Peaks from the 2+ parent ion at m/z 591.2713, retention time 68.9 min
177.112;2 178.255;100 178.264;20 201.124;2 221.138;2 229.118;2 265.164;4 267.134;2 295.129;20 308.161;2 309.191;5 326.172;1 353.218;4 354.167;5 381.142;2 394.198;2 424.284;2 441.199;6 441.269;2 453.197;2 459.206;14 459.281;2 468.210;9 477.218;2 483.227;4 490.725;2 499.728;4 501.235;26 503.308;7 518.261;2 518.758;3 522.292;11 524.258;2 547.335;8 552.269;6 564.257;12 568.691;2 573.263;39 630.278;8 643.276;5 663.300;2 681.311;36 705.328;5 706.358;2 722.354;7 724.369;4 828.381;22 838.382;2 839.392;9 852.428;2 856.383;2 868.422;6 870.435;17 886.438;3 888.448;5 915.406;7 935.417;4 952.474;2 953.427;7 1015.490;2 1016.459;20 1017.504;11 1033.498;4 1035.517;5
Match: EVPPEEFSTF
Assignment confidence: 0.99
PTMs: none
Molecular formula: C55H76N10O19
Monoisotopic mass: 1180.5288 Da
Bond coverage: 7 of 9
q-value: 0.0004
Species: Homo sapiens
Observed mass: 1180.528 Da
Interpreted peaks: y2 at 267.134, y3 at 354.167, y4 at 501.235, y5 at 630.278, y8 at 953.427, b2 at 229.118, b3 at 326.172, b5 at 552.269, b6 at 681.311, b7 at 828.381, b8 at 915.406, b9 at 1016.459, y4-18 at 483.227, y8-18 at 935.417, b3-18 at 308.161, b6-18 at 663.300, a2 at 201.124, int PPEE at 453.197

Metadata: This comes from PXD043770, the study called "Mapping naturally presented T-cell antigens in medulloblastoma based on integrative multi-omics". The sample was obtained from Homo sapiens. The analysis was done without digesting the sample with a protease. The instrument in this experiment was Orbitrap Fusion Lumos; ions were fragmented by CID.